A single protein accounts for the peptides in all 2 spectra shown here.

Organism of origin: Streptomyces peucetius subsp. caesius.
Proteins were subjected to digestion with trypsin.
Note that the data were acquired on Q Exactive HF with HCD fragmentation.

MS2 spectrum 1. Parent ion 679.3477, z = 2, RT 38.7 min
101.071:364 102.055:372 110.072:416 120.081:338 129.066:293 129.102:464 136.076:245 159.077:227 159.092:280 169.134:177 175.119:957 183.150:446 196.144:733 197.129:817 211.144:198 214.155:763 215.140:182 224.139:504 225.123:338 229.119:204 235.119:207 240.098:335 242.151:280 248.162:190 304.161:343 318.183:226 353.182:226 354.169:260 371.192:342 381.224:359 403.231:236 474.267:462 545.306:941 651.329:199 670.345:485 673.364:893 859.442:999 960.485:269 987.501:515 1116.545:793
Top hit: QLEQWQAAVER
Reliability: 99%
Fragment assignments: 101.071 a1, 102.055 immonium E, 159.092 immonium W, 175.119 y1, 214.155 a2, 224.139 b2-H2O, 225.123 b2-NH3, 229.119 int. VE, 242.151 b2, 304.161 y2, 353.182 b3-H2O, 354.169 b3-NH3, 371.192 b3, 403.231 y3, 474.267 y4, 545.306 y5, 670.345 precursor-H2O++, 673.364 y6, 859.442 y7, 987.501 y8, 1116.545 y9

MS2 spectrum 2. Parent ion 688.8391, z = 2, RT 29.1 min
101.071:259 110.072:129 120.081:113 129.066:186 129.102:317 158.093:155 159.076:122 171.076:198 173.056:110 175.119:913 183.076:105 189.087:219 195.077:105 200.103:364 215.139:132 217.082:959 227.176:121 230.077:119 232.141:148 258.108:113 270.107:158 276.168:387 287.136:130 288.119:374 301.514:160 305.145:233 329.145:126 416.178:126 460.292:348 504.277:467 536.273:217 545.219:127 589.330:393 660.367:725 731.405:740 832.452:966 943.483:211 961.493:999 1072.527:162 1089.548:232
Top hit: TDAQETAAETALR
Reliability: 99%
Fragment assignments: 101.071 immonium Q, 158.093 y1-NH3, 175.119 y1, 189.087 a2, 200.103 int. AQ, 217.082 b2, 258.108 int. QE, 270.107 b3-H2O, 288.119 b3, 329.145 int. AQE, 416.178 b4, 460.292 y4, 536.273 y10-H2O++, 545.219 b5, 589.330 y5, 660.367 y6, 731.405 y7, 832.452 y8, 943.483 y9-H2O, 961.493 y9, 1072.527 y10-NH3, 1089.548 y10

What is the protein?
HRDC domain-containing protein (OGH68_29145, A0ABY6IDP8).

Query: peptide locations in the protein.
TDAQETAAETALR (2-14), QLEQWQAAVER (309-319).

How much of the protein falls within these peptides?
Coverage = 24/428 residues = 6%.